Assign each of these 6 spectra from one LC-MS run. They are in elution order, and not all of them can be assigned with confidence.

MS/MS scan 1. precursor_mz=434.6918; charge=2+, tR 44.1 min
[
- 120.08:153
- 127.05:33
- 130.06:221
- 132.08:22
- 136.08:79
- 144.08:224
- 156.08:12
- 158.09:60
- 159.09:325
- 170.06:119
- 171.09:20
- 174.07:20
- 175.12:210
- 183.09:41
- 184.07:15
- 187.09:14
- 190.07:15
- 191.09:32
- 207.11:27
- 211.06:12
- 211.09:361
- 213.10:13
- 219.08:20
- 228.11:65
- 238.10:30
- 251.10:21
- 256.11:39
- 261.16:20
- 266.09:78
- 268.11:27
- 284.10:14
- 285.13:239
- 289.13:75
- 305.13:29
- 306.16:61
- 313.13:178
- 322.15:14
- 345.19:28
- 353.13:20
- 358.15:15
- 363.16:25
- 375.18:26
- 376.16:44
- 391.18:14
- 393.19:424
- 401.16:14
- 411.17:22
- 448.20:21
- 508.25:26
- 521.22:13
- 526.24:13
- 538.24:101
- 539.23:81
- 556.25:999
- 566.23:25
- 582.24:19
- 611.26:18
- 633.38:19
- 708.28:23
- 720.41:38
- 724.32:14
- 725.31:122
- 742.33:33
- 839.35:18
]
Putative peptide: GS[Dehydrated]WYSMR
Estimated confidence: 90%
Fragment annotation: 127.05 b2, 136.08 imm(Y), 158.09 y1-NH3, 159.09 imm(W), 175.12 y1, 191.09 int(SM-CO), 219.08 int(SM), 228.11 int(S[Dehydrated]W-CO), 238.10 int(S[Dehydrated]W-H2O), 251.10 int(YS), 256.11 int(S[Dehydrated]W), 285.13 a3, 289.13 y2-NH3, 306.16 y2, 313.13 b3, 363.16 y5-NH3²⁺, 375.18 y3-H2O, 376.16 y3-NH3, 393.19 y3, 538.24 y4-H2O, 539.23 y4-NH3, 556.25 y4, 724.32 y5-H2O, 725.31 y5-NH3, 742.33 y5

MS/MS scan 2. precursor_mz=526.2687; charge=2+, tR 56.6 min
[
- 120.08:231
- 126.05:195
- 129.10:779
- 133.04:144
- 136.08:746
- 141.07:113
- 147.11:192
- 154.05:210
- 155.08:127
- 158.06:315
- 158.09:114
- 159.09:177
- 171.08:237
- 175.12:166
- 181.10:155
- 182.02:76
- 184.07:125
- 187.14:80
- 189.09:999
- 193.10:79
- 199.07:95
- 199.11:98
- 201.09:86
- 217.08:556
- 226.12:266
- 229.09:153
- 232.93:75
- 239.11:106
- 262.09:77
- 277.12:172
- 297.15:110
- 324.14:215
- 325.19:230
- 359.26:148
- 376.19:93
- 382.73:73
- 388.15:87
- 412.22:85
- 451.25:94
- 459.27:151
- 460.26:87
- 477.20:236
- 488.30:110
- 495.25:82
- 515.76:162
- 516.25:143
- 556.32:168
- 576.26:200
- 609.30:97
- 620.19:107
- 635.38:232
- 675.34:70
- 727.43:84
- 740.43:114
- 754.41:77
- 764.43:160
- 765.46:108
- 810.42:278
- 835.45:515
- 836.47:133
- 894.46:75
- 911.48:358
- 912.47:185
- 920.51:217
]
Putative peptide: SEAEFEVLK
Estimated confidence: 99%
Fragment annotation: 120.08 imm(F), 129.10 y1-H2O, 147.11 y1, 189.09 a2, 199.07 b2-H2O, 217.08 b2, 359.26 y3, 376.19 int(FEV), 477.20 int(EAEF), 488.30 y4, 635.38 y5, 764.43 y6, 835.45 y7

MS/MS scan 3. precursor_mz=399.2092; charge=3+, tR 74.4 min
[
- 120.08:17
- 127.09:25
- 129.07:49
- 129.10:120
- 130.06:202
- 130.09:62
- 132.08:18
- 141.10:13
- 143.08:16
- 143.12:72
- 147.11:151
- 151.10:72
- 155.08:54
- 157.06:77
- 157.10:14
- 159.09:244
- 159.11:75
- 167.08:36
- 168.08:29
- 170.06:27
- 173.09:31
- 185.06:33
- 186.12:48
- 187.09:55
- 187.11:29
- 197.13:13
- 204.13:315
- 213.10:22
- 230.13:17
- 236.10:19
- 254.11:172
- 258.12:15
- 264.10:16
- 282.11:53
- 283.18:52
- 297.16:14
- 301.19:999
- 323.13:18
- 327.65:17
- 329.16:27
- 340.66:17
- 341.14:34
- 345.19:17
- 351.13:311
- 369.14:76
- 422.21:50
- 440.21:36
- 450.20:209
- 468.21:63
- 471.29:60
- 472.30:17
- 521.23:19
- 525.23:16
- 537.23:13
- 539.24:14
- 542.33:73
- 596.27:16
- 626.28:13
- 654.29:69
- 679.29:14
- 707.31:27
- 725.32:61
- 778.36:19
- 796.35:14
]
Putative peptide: D[Dehydrated]SPSVWAAVPGK
Estimated confidence: 40%
Could also be: DS[Dehydrated]PSVWAAVPGK 35%; DSPS[Dehydrated]VWAAVPGK 10%
Fragment annotation, assuming the first: 127.09 int(PG-CO), 129.10 y1-H2O, 130.09 y1-NH3, 143.08 int(AA), 147.11 y1, 151.10 y3²⁺, 155.08 int(PG), 157.06 a2, 159.09 imm(W), 185.06 b2, 186.12 y2-H2O, 187.11 y2-NH3, 197.13 int(VP), 204.13 y2, 230.13 int(WA-CO), 254.11 a3, 258.12 int(WA), 264.10 b3-H2O, 282.11 b3, 283.18 y3-H2O, 301.19 y3, 329.16 int(WAA), 341.14 a4, 351.13 b4-H2O, 369.14 b4, 440.21 a5, 450.20 b5-H2O, 468.21 b5, 471.29 y5, 542.33 y6, 654.29 b6, 707.31 b7-H2O, 725.32 b7, 778.36 b8-H2O

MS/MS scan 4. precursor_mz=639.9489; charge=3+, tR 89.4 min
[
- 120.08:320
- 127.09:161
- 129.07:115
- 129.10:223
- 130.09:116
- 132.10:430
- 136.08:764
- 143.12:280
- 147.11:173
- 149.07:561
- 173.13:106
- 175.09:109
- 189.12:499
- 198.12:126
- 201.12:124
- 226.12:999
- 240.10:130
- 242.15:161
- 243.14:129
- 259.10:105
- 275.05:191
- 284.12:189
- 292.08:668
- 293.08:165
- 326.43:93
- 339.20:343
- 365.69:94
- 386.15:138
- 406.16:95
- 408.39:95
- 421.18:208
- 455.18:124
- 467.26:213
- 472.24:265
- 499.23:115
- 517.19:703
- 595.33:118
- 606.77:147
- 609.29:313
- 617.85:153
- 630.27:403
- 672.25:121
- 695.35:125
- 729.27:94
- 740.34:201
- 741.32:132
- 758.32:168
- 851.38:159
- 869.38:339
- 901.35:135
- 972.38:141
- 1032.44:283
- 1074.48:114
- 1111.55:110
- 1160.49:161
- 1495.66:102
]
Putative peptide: MC[Carbamidomethyl]PQLQQYEMHGPEGL
Estimated confidence: 99%
Fragment annotation: 132.10 y1, 136.08 imm(Y), 189.12 y2, 198.12 int(PQ-CO), 226.12 int(PQ), 242.15 int(QL), 284.12 int(GPE), 292.08 b2, 339.20 int(PQL), 386.15 int(C[Carbamidomethyl]PQ), 467.26 int(PQLQ), 472.24 y5, 499.23 int(C[Carbamidomethyl]PQL), 517.19 b4, 609.29 y6, 630.27 b5, 740.34 y7, 741.32 b6-NH3, 758.32 b6, 851.38 y8-H2O, 869.38 y8, 1032.44 y9, 1160.49 y10

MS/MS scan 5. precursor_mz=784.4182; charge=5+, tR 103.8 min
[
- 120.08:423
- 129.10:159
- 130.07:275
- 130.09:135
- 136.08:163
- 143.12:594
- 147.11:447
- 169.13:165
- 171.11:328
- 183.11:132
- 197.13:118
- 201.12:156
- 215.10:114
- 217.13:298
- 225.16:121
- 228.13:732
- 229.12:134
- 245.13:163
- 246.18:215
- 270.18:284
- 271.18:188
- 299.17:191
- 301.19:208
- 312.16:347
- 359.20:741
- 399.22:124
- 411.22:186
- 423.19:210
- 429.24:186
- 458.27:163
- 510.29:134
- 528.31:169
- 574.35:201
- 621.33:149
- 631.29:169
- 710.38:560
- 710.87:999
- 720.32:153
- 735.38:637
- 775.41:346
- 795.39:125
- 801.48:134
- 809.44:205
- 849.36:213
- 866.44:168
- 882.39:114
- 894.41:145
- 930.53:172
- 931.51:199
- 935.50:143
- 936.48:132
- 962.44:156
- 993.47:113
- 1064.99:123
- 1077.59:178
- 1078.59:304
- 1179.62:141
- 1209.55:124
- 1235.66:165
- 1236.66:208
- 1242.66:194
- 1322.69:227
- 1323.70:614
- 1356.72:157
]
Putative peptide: AGVAPLQVKVQGPKGLVEPVDVVDN[Deamidated]ADGTQTVNYVPSR
Estimated confidence: 35%
Could also be: AGVAPLQVKVQGPKGLVEPVDVVDNADGTQ[Deamidated]TVNYVPSR 10%; AGVAPLQ[Deamidated]VKVQGPKGLVEPVDVVDNADGTQTVNYVPSR 10%; AGVAPLQVKVQ[Deamidated]GPKGLVEPVDVVDNADGTQTVNYVPSR 5%; something else 40%
Fragment annotation, assuming the first: 136.08 imm(Y), 228.13 b3, 245.13 y2-NH3, 271.18 a4, 299.17 b4, 359.20 y3, 458.27 y4, 621.33 y5, 735.38 y6, 935.50 y8

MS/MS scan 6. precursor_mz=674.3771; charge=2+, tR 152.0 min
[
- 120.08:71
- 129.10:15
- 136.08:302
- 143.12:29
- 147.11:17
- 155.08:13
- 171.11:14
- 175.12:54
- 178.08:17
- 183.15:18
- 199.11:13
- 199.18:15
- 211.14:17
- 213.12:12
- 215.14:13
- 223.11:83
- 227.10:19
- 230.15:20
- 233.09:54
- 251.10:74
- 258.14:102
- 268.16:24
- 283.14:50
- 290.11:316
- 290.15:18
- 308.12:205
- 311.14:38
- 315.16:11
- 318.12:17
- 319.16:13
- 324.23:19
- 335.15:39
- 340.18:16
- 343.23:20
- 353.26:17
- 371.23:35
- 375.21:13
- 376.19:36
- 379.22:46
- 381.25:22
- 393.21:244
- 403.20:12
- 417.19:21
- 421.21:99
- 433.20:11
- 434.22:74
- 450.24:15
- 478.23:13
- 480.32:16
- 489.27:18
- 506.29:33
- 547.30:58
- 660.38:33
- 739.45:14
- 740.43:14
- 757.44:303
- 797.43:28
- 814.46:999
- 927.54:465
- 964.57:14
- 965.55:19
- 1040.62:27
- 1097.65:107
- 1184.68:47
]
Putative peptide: YSGLIGPLIVC[Carbamidomethyl]R
Estimated confidence: 99%
Fragment annotation: 136.08 imm(Y), 143.12 int(GL-CO), 155.08 int(GP), 171.11 int(GL), 175.12 y1, 183.15 int(PL-CO), 211.14 int(PL), 223.11 a2, 233.09 b2-H2O, 251.10 b2, 258.14 int(SGL), 268.16 int(IGP), 290.11 b3-H2O, 308.12 b3, 318.12 y2-NH3, 324.23 int(PLI), 335.15 y2, 371.23 int(SGLI), 379.22 y6²⁺, 393.21 a4, 403.20 b4-H2O, 417.19 y3-NH3, 421.21 b4, 434.22 y3, 547.30 y4, 660.38 y5, 757.44 y6, 797.43 y7-NH3, 814.46 y7, 927.54 y8, 1040.62 y9, 1097.65 y10, 1184.68 y11

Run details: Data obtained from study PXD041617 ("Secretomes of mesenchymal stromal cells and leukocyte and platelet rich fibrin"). Material from Homo sapiens was analysed. The study compares the secreted proteome of human bone marrow mesenchymal stromal cells with that of leukocyte- and platelet-rich fibrin, an established growth-factor therapy, in the context of wound healing and regeneration. Conditioned media from three donors per group were analysed by label-free quantitative proteomics, with an additional pooled sample per group. Conditions of this sample: material: L-PRF conditioned medium; extract: conditioned medium, 3 kDa ultrafiltration. Proteins were digested with trypsin. The peptide ions were fragmented by HCD; the mass spectrometer was LTQ Orbitrap Elite.